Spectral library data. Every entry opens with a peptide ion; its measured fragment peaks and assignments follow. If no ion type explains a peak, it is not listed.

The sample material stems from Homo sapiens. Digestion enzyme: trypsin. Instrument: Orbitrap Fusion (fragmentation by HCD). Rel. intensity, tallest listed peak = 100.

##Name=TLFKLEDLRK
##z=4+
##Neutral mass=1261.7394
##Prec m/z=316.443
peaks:
102.055,"5" (Imm-E)
120.081,"71" (Imm-F)
129.102,"100" (y1-H2O)
130.086,"12" (y1-NH3)
147.113,"19" (y1)
187.144,"69" (a2)
197.129,"5" (b2-H2O)
200.139,"15" (y3-NH3(2+))
208.652,"45" (y3(2+))
215.139,"14" (b2)
243.133,"4" (int(LE))
266.167,"3" (y4(2+))
276.170,"16" (int(FK))
286.186,"3" (y2-NH3)
303.214,"7" (y2)
321.682,"6" (y5-H2O(2+))
350.210,"14" (y8(3+))
387.230,"22" (y6(2+))
387.905,"4" (y9(3+))
389.255,"5" (int(LFK))
416.298,"26" (y3)
442.763,"8" (y7-NH3(2+))
451.277,"30" (y7(2+))
486.255,"5" (int(KLED))
524.811,"20" (y8(2+))
531.325,"18" (y4)
642.355,"4" (y5-H2O)
660.366,"25" (y5)
755.441,"3" (y6-H2O)
773.451,"36" (y6)
Confidence in the match: 0.99

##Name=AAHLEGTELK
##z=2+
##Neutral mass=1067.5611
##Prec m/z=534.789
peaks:
115.087,"9" (a2)
129.103,"100" (y1-H2O)
130.087,"34" (y1-NH3)
143.082,"16" (b2)
147.114,"57" (y1)
260.198,"26" (y2)
280.142,"33" (b3)
393.226,"9" (b4)
463.753,"45" (y8(2+))
547.313,"9" (y5)
662.325,"9" (b7-H2O)
676.355,"28" (y6)
789.439,"43" (y7)
791.371,"9" (b8-H2O)
809.382,"17" (b8)
904.456,"11" (b9-H2O)
Confidence in the match: 0.99

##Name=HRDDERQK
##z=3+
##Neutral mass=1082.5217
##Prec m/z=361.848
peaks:
84.081,"97" (Imm-K-NH3)
101.071,"8" (Imm-Q)
110.071,"55" (Imm-H)
129.102,"62" (y1-H2O)
130.086,"20" (y1-NH3)
147.112,"16" (y1)
147.587,"12" (b2(2+))
205.100,"24" (b3(2+))
262.614,"64" (b4(2+))
271.656,"46" (y4-H2O(2+))
280.661,"86" (y4(2+))
294.167,"8" (b2)
338.174,"15" (y5(2+))
355.844,"54" (p-H2O(3+))
356.173,"100" (p-NH3(3+))
396.670,"11" (b6-NH3(2+))
405.185,"17" (b6(2+))
409.193,"8" (b3)
473.739,"19" (y7(2+))
507.196,"11" (b4-NH3)
524.221,"80" (b4)
560.313,"23" (y4)
Confidence in the match: 0.99